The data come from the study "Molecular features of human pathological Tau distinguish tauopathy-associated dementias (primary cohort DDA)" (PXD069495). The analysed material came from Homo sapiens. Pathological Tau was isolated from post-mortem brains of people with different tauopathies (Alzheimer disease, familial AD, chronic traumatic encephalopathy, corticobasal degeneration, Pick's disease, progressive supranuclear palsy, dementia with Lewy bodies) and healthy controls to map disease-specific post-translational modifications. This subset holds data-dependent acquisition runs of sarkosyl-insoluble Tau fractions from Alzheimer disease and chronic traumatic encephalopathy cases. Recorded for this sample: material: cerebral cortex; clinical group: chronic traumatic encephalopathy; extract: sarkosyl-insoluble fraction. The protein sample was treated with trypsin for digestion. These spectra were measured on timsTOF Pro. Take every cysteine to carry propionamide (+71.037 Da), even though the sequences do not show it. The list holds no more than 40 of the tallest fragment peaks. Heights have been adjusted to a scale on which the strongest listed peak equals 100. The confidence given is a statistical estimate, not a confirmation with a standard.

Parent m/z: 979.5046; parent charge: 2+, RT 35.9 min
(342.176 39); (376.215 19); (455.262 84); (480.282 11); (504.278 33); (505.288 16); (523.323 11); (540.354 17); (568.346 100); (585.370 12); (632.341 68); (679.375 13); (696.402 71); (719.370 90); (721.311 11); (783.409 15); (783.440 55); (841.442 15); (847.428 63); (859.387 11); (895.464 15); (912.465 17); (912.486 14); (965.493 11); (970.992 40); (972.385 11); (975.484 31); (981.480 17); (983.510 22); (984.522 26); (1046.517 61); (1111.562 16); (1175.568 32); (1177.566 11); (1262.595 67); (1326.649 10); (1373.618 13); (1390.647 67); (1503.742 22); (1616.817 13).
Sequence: AAAQLLQSQ(+0.98)AQQSGAQQTK (confidence 99%)
Elemental formula: C80H136N26O31
Calculated monoisotopic mass: 1956.9865 Da
Precursor error: +4.2 ppm
Cleavages seen: 12 of 18
Source protein: Septin-11 (SEPTIN11, Q9NVA2)
Species: Homo sapiens
Precursor neutral mass: 1956.995 Da
Residues whose order the peaks leave open: A1-Q4, G14-A15, Q17-K19
Explained peaks:
(342.176 39) (b4); (376.215 19) (y3); (455.262 84) (b5); (480.282 11) (none); (504.278 33) (y4); (505.288 16) (none); (523.323 11) (none); (540.354 17) (a6); (568.346 100) (b6); (585.370 12) (none); (632.341 68) (y6); (679.375 13) (b7-NH3); (696.402 71) (b7); (719.370 90) (y7); (721.311 11) (none); (783.409 15) (none); (783.440 55) (b8); (841.442 15) (none); (847.428 63) (y8); (859.387 11) (none); (895.464 15) (b9-NH3); (912.465 17) (none); (912.486 14) (b9); (965.493 11) (b10-H2O); (970.992 40) (prec-NH3++); (972.385 11) (none); (975.484 31) (y9); (981.480 17) (none); (983.510 22) (b10); (984.522 26) (b10 isotope); (1046.517 61) (y10); (1111.562 16) (b11); (1175.568 32) (y11); (1177.566 11) (none); (1262.595 67) (y12); (1326.649 10) (b13); (1373.618 13) (y13-NH3); (1390.647 67) (y13); (1503.742 22) (y14); (1616.817 13) (y15).